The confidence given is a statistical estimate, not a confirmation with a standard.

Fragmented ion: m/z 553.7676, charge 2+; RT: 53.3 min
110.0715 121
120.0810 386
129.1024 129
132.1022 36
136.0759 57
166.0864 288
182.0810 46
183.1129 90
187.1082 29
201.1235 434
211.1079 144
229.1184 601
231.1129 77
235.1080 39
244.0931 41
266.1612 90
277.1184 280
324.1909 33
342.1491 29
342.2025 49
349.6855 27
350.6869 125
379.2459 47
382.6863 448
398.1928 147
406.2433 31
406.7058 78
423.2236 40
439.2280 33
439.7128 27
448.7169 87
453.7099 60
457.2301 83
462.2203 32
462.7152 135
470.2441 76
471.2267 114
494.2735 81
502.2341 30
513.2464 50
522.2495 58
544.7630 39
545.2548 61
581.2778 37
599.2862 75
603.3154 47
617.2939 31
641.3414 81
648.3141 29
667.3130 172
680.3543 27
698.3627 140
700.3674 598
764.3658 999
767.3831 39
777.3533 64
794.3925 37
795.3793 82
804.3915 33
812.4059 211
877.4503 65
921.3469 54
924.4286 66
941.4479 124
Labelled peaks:
166.0864 → y1+
266.1612 → b2+
379.2459 → b3+
494.2735 → b4+
641.3414 → b5+
698.3627 → b6+
349.6855 → b6++
812.4059 → b7+
406.7058 → b7++
941.4479 → b8+
471.2267 → b8++
277.1184 → y2-H2O+
680.3543 → b6-H2O+
794.3925 → b7-H2O+
795.3793 → b7-NH3+
398.1928 → b7-NH3++
924.4286 → b8-NH3+
462.2203 → b8-H2O++
462.7152 → b8-NH3++
544.7630 → prec-H2O++
545.2548 → prec-NH3++
110.0715 → immonium H
120.0810 → immonium F
Best hit: HKIDFGNEF
Conf.: 0.99
Alternative assignments: none
Formula: C51H71N13O15 | Mass error: +1.3 ppm | Explained intensity: 34% | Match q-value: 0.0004 | Source protein: Death-associated protein kinase 1 (DAPK1, P53355) | Organism: Homo sapiens | Neutral mass: 1105.521 Da | Order taken from the database: H1-K2
Further peaks fit a co-eluting peptide: EVIPPM[Oxidation]KEF [z=2] - b2+ 229.1184, b3+ 342.2025, y3+ 423.2236, y5+ 667.3130, y6+ 764.3658, y7+ 877.4503

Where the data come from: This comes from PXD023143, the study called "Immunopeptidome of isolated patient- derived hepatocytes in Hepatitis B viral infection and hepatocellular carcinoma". The material is from Homo sapiens. The peptides were measured without protease digestion. Note that the data were acquired on Orbitrap Fusion Lumos with HCD fragmentation.